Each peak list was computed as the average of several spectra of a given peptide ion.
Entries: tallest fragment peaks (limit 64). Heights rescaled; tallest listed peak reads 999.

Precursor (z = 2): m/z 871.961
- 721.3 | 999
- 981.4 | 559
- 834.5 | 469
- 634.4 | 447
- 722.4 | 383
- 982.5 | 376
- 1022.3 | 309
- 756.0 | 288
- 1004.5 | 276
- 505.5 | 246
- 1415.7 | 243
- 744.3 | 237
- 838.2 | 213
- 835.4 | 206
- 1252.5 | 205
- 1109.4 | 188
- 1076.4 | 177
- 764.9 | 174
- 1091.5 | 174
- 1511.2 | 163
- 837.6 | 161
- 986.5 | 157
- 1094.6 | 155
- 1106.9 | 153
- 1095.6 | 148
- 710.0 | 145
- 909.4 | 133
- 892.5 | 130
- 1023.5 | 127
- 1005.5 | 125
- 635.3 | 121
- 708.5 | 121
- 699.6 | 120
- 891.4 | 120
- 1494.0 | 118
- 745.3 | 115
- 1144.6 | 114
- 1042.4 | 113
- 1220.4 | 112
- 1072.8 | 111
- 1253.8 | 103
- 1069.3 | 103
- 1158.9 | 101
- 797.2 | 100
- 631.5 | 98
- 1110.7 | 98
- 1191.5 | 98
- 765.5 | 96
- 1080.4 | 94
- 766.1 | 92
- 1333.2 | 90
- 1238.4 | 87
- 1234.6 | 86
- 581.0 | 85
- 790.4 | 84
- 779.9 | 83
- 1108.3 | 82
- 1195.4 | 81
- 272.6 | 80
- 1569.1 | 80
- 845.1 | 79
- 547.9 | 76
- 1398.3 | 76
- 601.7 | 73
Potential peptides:
#1 TLIYGTLFISEC[Carbamidomethyl]LGR	near certain
Modified residues: carbamidomethylation on C12
Molecular formula: C79H127N19O23S
Calculated monoisotopic mass: 1741.9073 Da
Intensity explained: 57%
Protein match: Actin-related protein 2/3 complex subunit 3 (arc3, Q9Y7J4)
Taxon: Schizosaccharomyces pombe
Residues whose order the peaks leave open: T1-L2, E11-R15
Annotated peaks:
* 547.9 = y9++
* 631.5 = b6-H2O
* 634.4 = y5
* 635.3 = y5 M+1
* 708.5 = y12++
* 721.3 = y6
* 722.4 = y6 M+1
* 744.3 = b7-H2O
* 745.3 = b7-H2O M+1
* 764.9 = y13++
* 834.5 = y7
* 835.4 = y7 M+1
* 891.4 = b8-H2O
* 909.4 = b8
* 981.4 = y8
* 982.5 = y8 M+1
* 1004.5 = b9-H2O
* 1005.5 = b9-H2O M+1
* 1022.3 = b9
* 1091.5 = b10-H2O
* 1094.6 = y9
* 1195.4 = y10
* 1234.6 = y11-H2O
* 1252.5 = y11
* 1415.7 = y12

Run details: Sample origin: Schizosaccharomyces pombe. The peptide ions were fragmented by CID. Low-resolution MS/MS; allow 0.5 m/z on fragment masses.